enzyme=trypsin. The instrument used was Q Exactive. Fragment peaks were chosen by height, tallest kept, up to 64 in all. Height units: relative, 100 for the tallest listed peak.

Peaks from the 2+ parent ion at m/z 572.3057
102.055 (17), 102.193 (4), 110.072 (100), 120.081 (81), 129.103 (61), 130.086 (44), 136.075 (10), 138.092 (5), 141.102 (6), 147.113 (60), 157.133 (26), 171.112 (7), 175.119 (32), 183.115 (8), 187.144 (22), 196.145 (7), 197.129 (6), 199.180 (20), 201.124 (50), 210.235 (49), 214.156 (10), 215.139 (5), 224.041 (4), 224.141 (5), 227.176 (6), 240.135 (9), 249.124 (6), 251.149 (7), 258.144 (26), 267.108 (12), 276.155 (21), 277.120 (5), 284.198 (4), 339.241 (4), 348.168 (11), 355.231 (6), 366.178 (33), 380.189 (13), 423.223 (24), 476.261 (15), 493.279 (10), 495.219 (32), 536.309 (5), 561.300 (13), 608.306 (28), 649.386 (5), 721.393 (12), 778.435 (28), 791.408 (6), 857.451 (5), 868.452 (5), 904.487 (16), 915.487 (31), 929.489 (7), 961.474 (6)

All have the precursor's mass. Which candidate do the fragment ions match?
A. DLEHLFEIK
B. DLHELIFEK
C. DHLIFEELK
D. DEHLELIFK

The answer is B. Match counts for b and y ions: 6 for A, 12 for B, 4 for C and 3 for D.

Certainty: near certain
Peak labels: 102.055 [immonium E] | 110.072 [immonium H] | 120.081 [immonium F] | 129.103 [y1-H2O] | 130.086 [y1-NH3] | 147.113 [y1] | 199.180 [int LI-CO] | 201.124 [a2] | 227.176 [int LI] | 249.124 [int FE-CO] | 251.149 [int LH] | 258.144 [y2-H2O] | 267.108 [int HE] | 276.155 [y2] | 277.120 [int FE] | 348.168 [b3-H2O] | 366.178 [b3] | 423.223 [y3] | 493.279 [int LHEL] | 495.219 [b4] | 536.309 [y4] | 608.306 [b5] | 649.386 [y5] | 721.393 [b6] | 778.435 [y6] | 868.452 [b7] | 915.487 [y7]